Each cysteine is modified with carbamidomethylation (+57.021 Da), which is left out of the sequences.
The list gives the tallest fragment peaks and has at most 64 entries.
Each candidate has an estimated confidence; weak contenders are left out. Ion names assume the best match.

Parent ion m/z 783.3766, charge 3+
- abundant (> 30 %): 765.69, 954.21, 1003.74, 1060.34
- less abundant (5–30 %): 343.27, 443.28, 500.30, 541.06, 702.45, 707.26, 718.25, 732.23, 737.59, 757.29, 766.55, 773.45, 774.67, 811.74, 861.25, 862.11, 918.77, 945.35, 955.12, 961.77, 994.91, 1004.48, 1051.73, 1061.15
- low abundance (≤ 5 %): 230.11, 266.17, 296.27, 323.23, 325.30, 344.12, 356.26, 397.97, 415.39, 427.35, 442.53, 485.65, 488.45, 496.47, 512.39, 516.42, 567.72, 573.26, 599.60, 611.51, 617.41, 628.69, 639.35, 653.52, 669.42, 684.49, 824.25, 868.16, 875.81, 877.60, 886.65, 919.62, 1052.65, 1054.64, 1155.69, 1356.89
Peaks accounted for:
356.26	y3 +NSK[+8.0142]
427.35	y4 +A
702.45	y6 +CD
773.45	y7 +A
886.65	y8 +I
512.39	y9 2+ +H
541.06	y10 2+ +G
811.74	y14 2+
861.25	y15 2+ +V
918.77	y16 2+ +D
954.21	y17 2+ +A
1003.74	y18 2+ +V
1060.34	y19 2+ +I
707.26	y19 3+
230.11	b2 +TQ
343.27	b3 +I
442.53	b4 +V
824.25	b15 2+
961.77	b17 2+ +CD
684.49	y6-H2O
325.30	b3-H2O
732.23	b13 2+ or b20 3+
Interpretation: TQIVADVHQFEGHIACDANSK[+8.0142] - almost certain
Elemental formula: C93[13C]6H154N28[15N]2O34S | Theoretical neutral mass: 2347.1106 Da | Mass error: -1.1 ppm | Intensity explained: 62% | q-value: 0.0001 | Protein: Uncharacterized protein (NWMN_1612, A0A0H3K914) | Species: Staphylococcus aureus | Measured neutral mass: 2347.108 Da | Residues whose order the peaks leave open: T1-Q2, H8-E11, C16-D17, N19-K21

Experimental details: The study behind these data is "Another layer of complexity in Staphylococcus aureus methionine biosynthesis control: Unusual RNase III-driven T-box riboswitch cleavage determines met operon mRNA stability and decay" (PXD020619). organism=Staphylococcus aureus subsp. aureus str. Newman. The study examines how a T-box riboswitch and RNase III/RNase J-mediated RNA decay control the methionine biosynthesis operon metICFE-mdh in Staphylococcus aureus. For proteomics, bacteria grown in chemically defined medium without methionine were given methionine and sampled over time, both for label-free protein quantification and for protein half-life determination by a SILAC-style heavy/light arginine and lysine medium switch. Experimental condition: strain: Newman; material: cells; medium: chemically defined medium without methionine; treatment: methionine addition after methionine deprivation; dose: 10 mM methionine. Peptides were generated by digestion with trypsin. Expect fragment mass errors of up to 0.5 m/z.